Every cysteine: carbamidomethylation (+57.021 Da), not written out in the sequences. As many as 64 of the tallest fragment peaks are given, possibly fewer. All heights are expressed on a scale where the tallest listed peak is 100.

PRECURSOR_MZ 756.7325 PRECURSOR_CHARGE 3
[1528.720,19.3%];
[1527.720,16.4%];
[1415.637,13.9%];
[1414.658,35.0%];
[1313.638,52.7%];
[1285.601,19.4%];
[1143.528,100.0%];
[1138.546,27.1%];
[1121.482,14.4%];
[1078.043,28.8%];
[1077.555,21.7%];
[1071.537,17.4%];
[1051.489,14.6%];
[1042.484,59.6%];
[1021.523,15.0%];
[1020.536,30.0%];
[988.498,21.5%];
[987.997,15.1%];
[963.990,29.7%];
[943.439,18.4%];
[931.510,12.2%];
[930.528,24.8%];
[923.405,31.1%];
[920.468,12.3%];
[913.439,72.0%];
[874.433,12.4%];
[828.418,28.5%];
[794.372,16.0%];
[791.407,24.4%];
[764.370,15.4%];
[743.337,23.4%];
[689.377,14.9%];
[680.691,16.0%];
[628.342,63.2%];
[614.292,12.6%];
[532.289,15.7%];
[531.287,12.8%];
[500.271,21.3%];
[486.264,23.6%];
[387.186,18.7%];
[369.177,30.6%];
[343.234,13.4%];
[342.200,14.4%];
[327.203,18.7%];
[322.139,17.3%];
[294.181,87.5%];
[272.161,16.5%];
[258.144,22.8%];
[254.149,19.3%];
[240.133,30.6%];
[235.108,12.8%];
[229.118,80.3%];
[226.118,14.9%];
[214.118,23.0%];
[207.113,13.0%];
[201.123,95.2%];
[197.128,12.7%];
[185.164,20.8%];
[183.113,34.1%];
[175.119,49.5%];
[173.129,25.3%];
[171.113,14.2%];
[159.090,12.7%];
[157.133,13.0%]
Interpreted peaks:
y2: 294.181
y6: 794.372
y7: 923.405
y8: 1051.489
y9: 1138.546
y10: 1285.601
y11: 1414.658
y12: 1527.720
y12++: 764.370
y13++: 828.418
y15++: 920.468
y16++: 963.990
y17++: 1020.536
y17+++: 680.691
y18++: 1078.043
b2: 229.118
b3: 342.200
b5: 500.271
b17++: 987.997
a2: 201.123
LSA-H2O internal: 254.149
LSA internal: 272.161
DLSA internal: 387.186
b17++ M+1: 988.498
y12 M+1: 1528.720
First choice: IDLSAIKIEFSKEQQEDFK - confident, 99%
Mods: none
Chemical formula: C102H162N24O34
Precursor mass error: +3.1 ppm
Explained intensity: 42%
Bond coverage: 14 of 18
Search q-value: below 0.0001
Source protein: Myosin light chain 1/3, skeletal muscle isoform (Myl1, P05977)
Residues: 32-50
Taxon: Mus musculus
Neutral mass: 2267.176 Da
Probably mixed in: VTGLTEGLEYEFR/2 at m/z 757.38, with y1 175.119, b3 258.144, y4 614.292, y5 743.337, y7 913.439, y8 1042.484, y9 1143.528, y11 1313.638

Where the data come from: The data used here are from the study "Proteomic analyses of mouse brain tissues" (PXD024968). organism=Mus musculus. Digested with trypsin. MS2 spectra: HCD, acquired on Q Exactive HF.